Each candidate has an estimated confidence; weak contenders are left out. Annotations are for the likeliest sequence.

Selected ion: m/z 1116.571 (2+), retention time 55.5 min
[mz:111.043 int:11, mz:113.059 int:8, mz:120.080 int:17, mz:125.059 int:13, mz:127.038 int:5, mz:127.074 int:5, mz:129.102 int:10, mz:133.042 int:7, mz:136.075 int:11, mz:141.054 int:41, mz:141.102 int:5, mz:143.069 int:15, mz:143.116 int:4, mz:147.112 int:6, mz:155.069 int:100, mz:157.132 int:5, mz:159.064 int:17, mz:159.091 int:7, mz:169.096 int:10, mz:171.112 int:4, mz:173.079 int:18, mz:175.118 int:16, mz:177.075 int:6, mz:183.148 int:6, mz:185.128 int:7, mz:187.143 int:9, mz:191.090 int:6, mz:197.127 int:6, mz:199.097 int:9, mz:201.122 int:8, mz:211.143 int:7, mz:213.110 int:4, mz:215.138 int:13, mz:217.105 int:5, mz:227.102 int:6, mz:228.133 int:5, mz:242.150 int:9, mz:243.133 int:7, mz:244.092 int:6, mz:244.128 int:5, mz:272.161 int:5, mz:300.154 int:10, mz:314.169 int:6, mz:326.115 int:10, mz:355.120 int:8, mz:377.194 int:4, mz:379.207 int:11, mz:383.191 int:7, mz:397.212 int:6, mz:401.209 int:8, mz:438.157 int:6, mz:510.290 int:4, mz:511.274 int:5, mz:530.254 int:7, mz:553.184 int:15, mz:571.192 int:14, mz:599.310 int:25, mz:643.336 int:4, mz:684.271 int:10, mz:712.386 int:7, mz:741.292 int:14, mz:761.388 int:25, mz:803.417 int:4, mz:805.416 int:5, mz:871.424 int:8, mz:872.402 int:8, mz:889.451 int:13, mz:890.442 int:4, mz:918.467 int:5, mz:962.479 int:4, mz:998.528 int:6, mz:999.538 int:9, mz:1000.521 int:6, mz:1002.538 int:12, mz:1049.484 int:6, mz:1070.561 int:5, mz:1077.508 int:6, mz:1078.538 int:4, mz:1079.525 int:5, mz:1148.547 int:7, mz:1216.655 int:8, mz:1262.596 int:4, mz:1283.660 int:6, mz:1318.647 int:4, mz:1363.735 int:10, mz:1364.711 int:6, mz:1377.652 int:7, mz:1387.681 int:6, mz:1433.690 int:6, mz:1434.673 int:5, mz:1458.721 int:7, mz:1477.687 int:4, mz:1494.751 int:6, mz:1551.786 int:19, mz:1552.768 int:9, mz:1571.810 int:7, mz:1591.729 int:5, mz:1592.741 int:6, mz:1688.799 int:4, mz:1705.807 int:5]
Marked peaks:
  175.118 y(1) +R
  377.194 y(3) +AM
  889.451 y(8)
  1049.484 y(9) +C[Carbamidomethyl]
  1148.547 y(10) +V
  215.138 b(2) +TI
  197.127 b(2)-H2O
  510.290 b(5)-H2O
  187.143 a(2)
  133.042 Imm-C(cam)
Best hit: TILEALNTDLVC[Carbamidomethyl]DAINVAMR
ID confidence: 90%
Modifications: carbamidomethylation on C12
Monoisotopic mass: 2231.1290 Da
Share of listed intensity explained: 9%
Measured neutral mass: 2231.127 Da
Order not fixed by the main ion series: T1-I2, L3-L10, D13-V17, A18-M19

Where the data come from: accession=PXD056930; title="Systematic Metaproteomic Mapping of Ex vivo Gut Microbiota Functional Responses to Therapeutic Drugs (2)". Experimental condition: organism: human gut metagenome; material: feces (ex vivo cultured gut microbiota). Digestion protease: trypsin. The instrument in this experiment was Orbitrap Exploris 480; ions were fragmented by HCD.